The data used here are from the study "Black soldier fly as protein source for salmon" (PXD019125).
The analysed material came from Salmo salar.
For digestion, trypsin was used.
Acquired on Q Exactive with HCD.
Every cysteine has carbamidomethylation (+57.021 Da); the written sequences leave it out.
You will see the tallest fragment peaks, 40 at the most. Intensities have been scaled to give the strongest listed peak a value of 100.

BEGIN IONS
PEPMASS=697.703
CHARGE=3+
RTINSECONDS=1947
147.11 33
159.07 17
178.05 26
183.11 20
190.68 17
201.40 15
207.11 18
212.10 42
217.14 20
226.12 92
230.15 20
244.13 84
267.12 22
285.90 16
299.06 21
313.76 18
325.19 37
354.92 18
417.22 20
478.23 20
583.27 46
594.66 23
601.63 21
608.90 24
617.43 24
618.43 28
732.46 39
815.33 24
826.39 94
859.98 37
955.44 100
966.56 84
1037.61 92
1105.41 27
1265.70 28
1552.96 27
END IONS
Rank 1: (ac)-SDKPNLEEVASFDKTKLK (confidence 0.90)
Molecular formula: C92H151N23O32
Explained intensity: 62%
Species: Salmo salar
Order not fixed by the main ion series: S1-K3, P4-E7, S11-F12, K14-L17
Fragment ions: 147.11 y1+, 159.07 internal-AS, 212.10 internal-PN, 230.15 internal-KT, 244.13 internal-DK, 325.19 internal-PNL, 478.23 b8++, 583.27 internal-PNLEE, 617.43 y5+, 732.46 y6+, 826.39 b7+, 859.98 y15++, 955.44 b8+, 966.56 y8+, 1037.61 y9+, 1265.70 y11+